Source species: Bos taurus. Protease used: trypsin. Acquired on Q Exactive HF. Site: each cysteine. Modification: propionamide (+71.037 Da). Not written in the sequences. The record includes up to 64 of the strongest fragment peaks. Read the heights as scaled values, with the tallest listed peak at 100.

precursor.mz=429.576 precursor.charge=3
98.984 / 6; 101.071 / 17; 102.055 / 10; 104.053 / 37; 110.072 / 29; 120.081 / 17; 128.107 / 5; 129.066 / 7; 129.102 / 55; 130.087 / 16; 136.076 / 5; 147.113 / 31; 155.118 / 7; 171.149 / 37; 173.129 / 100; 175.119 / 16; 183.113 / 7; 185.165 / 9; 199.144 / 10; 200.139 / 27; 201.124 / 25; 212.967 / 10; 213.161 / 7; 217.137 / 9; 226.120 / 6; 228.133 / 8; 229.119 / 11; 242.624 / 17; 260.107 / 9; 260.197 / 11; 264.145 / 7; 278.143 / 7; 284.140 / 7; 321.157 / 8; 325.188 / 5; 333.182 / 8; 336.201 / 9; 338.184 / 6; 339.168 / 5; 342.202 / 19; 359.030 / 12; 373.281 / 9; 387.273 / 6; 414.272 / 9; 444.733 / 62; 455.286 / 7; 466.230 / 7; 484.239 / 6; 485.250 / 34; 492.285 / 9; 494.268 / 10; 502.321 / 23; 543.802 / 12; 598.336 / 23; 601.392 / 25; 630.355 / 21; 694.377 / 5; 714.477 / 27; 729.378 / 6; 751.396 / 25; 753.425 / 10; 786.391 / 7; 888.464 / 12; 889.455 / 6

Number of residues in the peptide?
12 residues long.

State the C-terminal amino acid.
K = lysine.

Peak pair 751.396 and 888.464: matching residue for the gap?
The distance between the peaks is 137.068, which fits the residue mass of histidine (H), 137.059.

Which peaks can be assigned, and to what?
147.113 y1
333.182 y3
694.377 y6
751.396 y7
888.464 y8
444.733 y8^2
494.268 y9^2
543.802 y10^2
201.124 b2
129.102 y1-H2O
130.087 y1-NH3
183.113 b2-H2O
173.129 a2
336.201 VVH internal
102.055 immonium E
110.072 immonium H
120.081 immonium F

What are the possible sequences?
#1 TVVVHGFTLGEK	0.99
Apparently also in the isolation window: AGMIFYR (2+), giving b2 129.066, y1 175.119, b3 260.107, y2 338.184, y3 485.250, y4 598.336, y5 729.378